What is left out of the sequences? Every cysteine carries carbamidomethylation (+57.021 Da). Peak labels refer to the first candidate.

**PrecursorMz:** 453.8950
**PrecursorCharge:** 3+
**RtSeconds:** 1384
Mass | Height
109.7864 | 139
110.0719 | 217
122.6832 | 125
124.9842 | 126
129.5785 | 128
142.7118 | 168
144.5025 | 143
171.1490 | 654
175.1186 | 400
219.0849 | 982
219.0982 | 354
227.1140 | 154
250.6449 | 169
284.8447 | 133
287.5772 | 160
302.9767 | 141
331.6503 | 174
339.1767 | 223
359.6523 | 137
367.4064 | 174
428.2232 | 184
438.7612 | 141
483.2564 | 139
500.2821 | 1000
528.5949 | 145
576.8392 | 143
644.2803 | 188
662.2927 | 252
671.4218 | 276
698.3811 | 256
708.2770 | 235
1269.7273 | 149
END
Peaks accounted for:
- y1, 175.12
- b2-NH3, 227.11
- y4^2, 250.64
- b6^2, 331.65
- b4, 428.22
- y4-NH3, 483.26
- y4, 500.28
- b6-H2O, 644.28
- b6, 662.29
- y6, 698.38
Ranking:
  SRPSM[Oxidation]SPTPLDR [leaning, 80%]
Measured neutral mass: 1358.663 Da

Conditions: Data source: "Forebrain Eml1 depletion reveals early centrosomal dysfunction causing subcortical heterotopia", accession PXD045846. Sampled organism(s): Mus musculus. Conditions of this sample: strain: Neuro2A; material: cells; genotype: BioID-EML1 wild type; treatment: biotin; dose: 0.05 mM; extract: streptavidin pull-down of biotinylated proteins. Peptides were produced with trypsin as the protease. The peptide ions were fragmented by HCD; the mass spectrometer was Q Exactive.